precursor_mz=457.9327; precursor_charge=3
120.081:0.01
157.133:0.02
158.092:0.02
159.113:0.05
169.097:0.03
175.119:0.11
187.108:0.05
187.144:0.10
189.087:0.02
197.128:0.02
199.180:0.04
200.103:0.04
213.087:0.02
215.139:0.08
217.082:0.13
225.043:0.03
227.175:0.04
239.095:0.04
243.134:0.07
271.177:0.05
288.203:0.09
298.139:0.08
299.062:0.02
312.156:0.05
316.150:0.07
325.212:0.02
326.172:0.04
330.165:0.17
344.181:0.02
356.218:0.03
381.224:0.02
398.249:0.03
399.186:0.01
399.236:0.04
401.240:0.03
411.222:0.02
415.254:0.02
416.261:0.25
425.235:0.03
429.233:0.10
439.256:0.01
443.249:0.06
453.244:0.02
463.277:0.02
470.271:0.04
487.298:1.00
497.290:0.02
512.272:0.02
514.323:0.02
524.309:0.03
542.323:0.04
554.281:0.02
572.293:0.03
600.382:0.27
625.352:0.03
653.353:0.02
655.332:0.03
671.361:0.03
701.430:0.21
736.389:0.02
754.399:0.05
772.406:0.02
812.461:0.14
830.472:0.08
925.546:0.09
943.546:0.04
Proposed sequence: VSELLETLAQLR [confident]
Mods: none; Molecular formula: C60H106N16O20; Calculated monoisotopic mass: 1370.7769 Da; Cleavages seen: 10 of 11; From protein: Enoyl-CoA hydratase domain-containing protein 2, mitochondrial (ECHDC2, Q86YB7); Organism: Homo sapiens
Peak annotations:
158.09 → y(1)-NH3+
159.11 → a(2)+
169.10 → b(2)-H2O+
175.12 → y(1)+
187.11 → b(2)+
187.14 → int. TL-CO
189.09 → int. SE-CO
197.13 → int. TL-H2O
199.18 → int. LL-CO
200.10 → int. AQ
215.14 → int. TL
217.08 → int. SE
227.18 → int. LL
243.13 → int. EL
271.18 → y(2)-NH3+
288.20 → y(2)+
298.14 → b(3)-H2O+
312.16 → int. SEL-H2O
316.15 → b(3)+
326.17 → int. LET-H2O
330.17 → int. SEL
344.18 → int. LET
356.22 → int. ELL
398.25 → y(3)-H2O+
399.24 → y(3)-NH3+
401.24 → a(4)+
411.22 → b(4)-H2O+
416.26 → y(3)+
429.23 → b(4)+
443.25 → int. SELL
463.28 → y(8)-H2O++
470.27 → y(4)-NH3+
487.30 → y(4)+
514.32 → a(5)+
524.31 → b(5)-H2O+
542.32 → b(5)+
600.38 → y(5)+
653.35 → b(6)-H2O+
671.36 → b(6)+
701.43 → y(6)+
754.40 → b(7)-H2O+
772.41 → b(7)+
812.46 → y(7)-H2O+
830.47 → y(7)+
925.55 → y(8)-H2O+

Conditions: Source organism: Homo sapiens. Fragmented using HCD.